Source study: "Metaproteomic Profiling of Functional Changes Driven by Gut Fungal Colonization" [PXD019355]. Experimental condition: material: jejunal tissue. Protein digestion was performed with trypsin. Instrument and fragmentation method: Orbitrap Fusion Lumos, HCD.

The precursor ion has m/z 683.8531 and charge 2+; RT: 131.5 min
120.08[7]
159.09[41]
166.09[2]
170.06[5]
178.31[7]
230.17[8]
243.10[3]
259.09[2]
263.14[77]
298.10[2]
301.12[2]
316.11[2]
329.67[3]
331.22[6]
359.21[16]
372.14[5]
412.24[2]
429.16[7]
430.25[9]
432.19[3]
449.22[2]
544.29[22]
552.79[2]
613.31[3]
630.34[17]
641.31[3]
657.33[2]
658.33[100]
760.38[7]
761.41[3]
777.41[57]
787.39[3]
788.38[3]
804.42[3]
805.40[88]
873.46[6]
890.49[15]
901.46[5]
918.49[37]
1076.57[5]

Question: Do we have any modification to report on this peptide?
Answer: Yes. The peptide carries the following: a TMT 6/10/11-plex tag on the N-terminus.

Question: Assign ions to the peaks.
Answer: 658.33 -> b(4); 805.40 -> b(5); 263.14 -> y(2); 777.41 -> a(5); 159.09 -> immonium W; 918.49 -> b(6); 544.29 -> b(3); 630.34 -> a(4); 359.21 -> b(1); 890.49 -> a(6); 430.25 -> b(2); 230.17 -> whole tag; 120.08 -> immonium F; 331.22 -> a(1); 901.46 -> b(6)-NH3; 788.38 -> b(5)-NH3; 787.39 -> b(5)-H2O; 641.31 -> b(4)-NH3; 412.24 -> b(2)-H2O; 449.22 -> y(3); 166.09 -> y(1)

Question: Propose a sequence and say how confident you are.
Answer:
1. [TMT6plex]-EANNFLWPF	0.99

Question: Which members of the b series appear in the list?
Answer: b1, b2, b3, b4, b5 and b6.